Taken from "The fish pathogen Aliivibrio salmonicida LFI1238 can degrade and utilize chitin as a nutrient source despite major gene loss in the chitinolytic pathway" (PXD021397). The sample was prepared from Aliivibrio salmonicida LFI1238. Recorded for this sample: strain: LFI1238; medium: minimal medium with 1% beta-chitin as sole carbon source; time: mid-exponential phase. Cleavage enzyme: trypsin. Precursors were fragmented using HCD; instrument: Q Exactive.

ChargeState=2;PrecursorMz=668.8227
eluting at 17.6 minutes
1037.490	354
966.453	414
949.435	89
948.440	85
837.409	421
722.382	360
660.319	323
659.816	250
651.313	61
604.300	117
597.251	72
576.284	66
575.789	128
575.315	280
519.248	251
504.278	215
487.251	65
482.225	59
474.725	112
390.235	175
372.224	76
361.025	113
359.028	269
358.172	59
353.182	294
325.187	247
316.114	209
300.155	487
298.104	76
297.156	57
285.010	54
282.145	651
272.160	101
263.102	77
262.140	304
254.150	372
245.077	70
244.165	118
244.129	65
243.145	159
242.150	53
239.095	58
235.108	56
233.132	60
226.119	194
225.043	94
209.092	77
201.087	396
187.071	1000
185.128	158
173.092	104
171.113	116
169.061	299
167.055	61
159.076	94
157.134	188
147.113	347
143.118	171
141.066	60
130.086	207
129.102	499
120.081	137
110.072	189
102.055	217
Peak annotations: 147.113 [y1 +K], 262.140 [y2 +D], 390.235 [y3 +K], 504.278 [y4 +N], 575.315 [y5 +A], 722.382 [y6 +F], 837.409 [y7 +D], 966.453 [y8 +E], 1037.490 [y9 +A], 519.248 [y9^2+], 575.789 [y10^2+ +L], 604.300 [y11^2+ +G], 187.071 [b2 +EG], 300.155 [b3 +L], 129.102 [y1-H2O], 130.086 [y1-NH3], 244.129 [y2-H2O], 372.224 [y3-H2O], 487.251 [y4-NH3], 948.440 [y8-H2O], 474.725 [y8-H2O^2+], 169.061 [b2-H2O], 282.145 [b3-H2O], 353.182 [b4-H2O], 482.225 [b5-H2O], 597.251 [b6-H2O], 102.055 [a1], 159.076 [a2], 272.160 [a3], 659.816 [p-H2O^2+], 143.118 [internal-GL-CO], 157.134 [internal-LA-CO], 171.113 [internal-GL], 173.092 [internal-AE-CO], 185.128 [internal-LA], 201.087 [internal-AE], 235.108 [internal-DF-CO], 242.150 [internal-GLA], 243.145 [internal-NK], 245.077 [internal-ED], 263.102 [internal-DF], 298.104 [internal-AED-H2O], 316.114 [internal-AED], 358.172 [internal-NKD], 120.081 [imm. F], 660.319 [p-H2O^2+ isotope], 949.435 [y8-H2O isotope]
Assignment: EGLAEDFANKDK
Certainty: 99%
Elemental formula: C57H89N15O22 | Calculated mass: 1335.6307 Da | Bonds covered: 11 of 11 | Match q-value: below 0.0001 | Species: Aliivibrio salmonicida